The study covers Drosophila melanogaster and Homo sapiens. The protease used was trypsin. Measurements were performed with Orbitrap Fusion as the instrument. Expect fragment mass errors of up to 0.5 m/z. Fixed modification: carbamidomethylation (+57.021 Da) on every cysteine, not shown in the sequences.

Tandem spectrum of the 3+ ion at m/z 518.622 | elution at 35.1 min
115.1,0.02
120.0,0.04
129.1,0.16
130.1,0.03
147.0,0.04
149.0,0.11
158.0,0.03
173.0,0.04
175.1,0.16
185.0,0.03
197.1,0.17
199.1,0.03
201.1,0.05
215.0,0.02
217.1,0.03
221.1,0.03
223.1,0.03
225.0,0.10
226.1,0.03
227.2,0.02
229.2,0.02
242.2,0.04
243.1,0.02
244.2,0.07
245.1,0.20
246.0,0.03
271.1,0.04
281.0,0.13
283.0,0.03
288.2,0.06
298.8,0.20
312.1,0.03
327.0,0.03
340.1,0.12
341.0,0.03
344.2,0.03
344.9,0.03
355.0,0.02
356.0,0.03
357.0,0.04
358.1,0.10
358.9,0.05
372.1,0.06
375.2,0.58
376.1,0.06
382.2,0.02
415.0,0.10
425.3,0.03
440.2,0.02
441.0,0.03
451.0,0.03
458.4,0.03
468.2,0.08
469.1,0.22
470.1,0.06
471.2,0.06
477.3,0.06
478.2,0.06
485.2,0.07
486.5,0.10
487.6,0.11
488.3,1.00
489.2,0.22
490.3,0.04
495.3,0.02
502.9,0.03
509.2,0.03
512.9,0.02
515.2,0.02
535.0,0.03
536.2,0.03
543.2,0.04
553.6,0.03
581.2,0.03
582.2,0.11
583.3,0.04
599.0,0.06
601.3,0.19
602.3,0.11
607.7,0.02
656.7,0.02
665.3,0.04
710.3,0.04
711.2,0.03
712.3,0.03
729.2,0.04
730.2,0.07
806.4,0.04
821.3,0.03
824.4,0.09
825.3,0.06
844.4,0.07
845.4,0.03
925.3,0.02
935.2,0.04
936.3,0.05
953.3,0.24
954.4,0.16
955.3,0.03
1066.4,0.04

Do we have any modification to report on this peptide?
Yes: cyclisation to pyroglutamate on the N-terminus.

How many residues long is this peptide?
It has 13 residues.

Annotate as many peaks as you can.
175.1 → y1
288.2 → y2
375.2 → y3
488.3 → y4
245.1 → y4++
601.3 → y5
844.4 → y7
486.5 → y8++
543.2 → y9++
665.3 → y11++
225.0 → b2
340.1 → b3
469.1 → b4
582.2 → b5
710.3 → b6
824.4 → b7
953.3 → b8
271.1 → y2-NH3
358.1 → y3-NH3
468.2 → b8-H2O++
197.1 → a2
312.1 → a3
376.1 → y3 M+1
489.2 → y4 M+1
711.2 → b6 M+1
825.3 → b7 M+1
845.4 → y7 M+1
954.4 → b8 M+1

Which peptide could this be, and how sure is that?
1. [-17.0265]-QLDELKNELLSLR (confidence 99%)

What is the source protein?
Large ribosomal subunit protein uL29 (RpL35-RA, C6SV02, Drosophila melanogaster), residues 27 to 39; number of other genes with the same peptide: 1.

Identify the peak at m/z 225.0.
Ion b2 is the peak at m/z 225.0: the first 2 residues (QL), charge 1+.